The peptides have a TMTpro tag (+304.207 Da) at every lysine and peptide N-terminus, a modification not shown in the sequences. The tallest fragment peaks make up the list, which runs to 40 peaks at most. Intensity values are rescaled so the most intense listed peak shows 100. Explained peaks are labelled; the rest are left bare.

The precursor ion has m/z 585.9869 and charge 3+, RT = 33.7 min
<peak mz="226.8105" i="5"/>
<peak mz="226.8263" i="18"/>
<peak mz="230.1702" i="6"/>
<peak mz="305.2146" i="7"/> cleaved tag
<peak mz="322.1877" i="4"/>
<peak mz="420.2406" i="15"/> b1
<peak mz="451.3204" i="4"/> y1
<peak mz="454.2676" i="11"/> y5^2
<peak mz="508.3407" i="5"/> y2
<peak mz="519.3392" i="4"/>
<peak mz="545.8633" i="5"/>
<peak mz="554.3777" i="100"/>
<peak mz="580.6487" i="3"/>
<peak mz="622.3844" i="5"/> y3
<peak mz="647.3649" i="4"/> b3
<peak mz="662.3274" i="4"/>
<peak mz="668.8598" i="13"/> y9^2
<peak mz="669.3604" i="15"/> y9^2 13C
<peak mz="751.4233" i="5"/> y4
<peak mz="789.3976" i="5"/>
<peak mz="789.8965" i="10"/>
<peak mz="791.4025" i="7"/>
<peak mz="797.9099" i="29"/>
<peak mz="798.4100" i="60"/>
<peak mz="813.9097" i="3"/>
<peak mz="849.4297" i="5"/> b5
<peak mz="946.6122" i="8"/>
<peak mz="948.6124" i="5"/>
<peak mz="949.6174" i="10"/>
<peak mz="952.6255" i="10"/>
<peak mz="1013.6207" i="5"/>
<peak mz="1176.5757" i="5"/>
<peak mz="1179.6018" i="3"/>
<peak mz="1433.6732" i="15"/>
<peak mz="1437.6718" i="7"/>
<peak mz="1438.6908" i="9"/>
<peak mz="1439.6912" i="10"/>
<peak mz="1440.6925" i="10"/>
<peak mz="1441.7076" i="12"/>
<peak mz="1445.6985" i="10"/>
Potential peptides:
  DINSDRENGK (90%)
Formula: C60[13C]14H124N18[15N]4O26 | Monoisotopic mass: 1754.9408 Da | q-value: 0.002

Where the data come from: Digestion of the proteins employed trypsin. Recorded on Orbitrap Fusion Lumos.